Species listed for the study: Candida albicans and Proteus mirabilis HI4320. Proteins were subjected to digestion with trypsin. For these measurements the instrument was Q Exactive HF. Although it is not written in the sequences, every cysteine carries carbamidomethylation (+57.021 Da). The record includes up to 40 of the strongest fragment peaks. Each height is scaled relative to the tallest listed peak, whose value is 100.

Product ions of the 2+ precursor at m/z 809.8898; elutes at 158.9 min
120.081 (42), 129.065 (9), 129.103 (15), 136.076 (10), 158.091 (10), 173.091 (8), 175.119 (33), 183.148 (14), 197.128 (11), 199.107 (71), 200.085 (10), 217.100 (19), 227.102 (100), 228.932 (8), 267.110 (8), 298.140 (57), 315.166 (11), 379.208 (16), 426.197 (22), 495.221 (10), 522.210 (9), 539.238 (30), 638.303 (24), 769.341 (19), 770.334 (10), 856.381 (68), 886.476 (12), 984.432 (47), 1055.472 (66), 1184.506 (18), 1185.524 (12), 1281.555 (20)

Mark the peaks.
y1 +R = 175.12, y3 +GF = 379.21, y4 +C = 539.24, y5 +V = 638.30, y6 +M = 769.34, y7 +S = 856.38, y8 +Q = 984.43, y9 +A = 1055.47, y10 +E = 1184.51, y11 +P = 1281.56, y1-NH3 = 158.09, y4-NH3 = 522.21, a2 = 197.13, PE-CO internal = 199.11, PE internal = 227.10, PEA internal = 298.14, PEAQ internal = 426.20, immonium F = 120.08

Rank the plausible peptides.
[Gln->pyro-Glu]-QILPEAQSMVCGFR
Confidence: secure, 99%
Also possible: none close

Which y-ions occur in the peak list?
y1, y3, y4, y5, y6, y7, y8, y9, y10 and y11.

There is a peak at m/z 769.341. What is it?
The signal at m/z 769.341 is annotated y6: the last 6 residues (MVCGFR), charge 1+.

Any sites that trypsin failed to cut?
No missed sites.

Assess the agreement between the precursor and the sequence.
The expected m/z is 809.8894, making the error +0.4 ppm.